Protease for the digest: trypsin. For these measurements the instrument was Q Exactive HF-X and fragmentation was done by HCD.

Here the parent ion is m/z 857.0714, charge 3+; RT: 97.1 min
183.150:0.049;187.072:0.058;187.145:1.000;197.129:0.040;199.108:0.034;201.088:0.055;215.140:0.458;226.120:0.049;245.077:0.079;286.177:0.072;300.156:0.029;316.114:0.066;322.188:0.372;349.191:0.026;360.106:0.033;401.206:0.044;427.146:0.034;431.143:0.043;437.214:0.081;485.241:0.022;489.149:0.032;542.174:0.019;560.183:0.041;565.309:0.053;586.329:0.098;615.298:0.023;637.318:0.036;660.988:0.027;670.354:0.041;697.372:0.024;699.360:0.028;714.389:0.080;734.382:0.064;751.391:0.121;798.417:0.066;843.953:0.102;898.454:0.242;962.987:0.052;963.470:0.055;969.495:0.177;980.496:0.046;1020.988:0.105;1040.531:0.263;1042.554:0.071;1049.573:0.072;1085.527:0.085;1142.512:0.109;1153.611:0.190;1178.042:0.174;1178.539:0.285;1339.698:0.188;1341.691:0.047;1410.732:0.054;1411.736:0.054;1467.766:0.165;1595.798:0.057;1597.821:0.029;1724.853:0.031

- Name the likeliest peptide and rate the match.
  TLADEDEAEQGAWLAAFWKDFR (0.99)

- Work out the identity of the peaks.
  187.145 [a2]; 215.140 [b2]; 322.188 [y2]; 1178.539 [y20^2 iso1]; 1040.531 [y8]; 898.454 [y6]; 1153.611 [y9]; 1339.698 [y10]; 969.495 [y7]; 1178.042 [y20^2]; 1467.766 [y12]; 751.391 [y5]; 1142.512 [y19^2]; 437.214 [y3]; 245.077 [internal DE]; 286.177 [b3]; 798.417 [y13^2]; 316.114 [internal ADE]; 734.382 [y12^2]; 187.072 [internal AD]; 1595.798 [y13]; 201.088 [internal EA]; 1411.736 [y11 iso1]; 1410.732 [y11]; 565.309 [y4]; 962.987 [y16^2]; 401.206 [b4]; 431.143 [internal ADED]; 670.354 [y10^2]; 197.129 [b2-H2O]; 360.106 [internal DED]; 489.149 [internal DEDE]; 1724.853 [y14]; 300.156 [internal LAD]

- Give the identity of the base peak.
  m/z 187.145: a2, the first 2 residues (TL), charge 1+, minus CO.

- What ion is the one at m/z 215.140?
  m/z 215.140: b2, the first 2 residues (TL), charge 1+.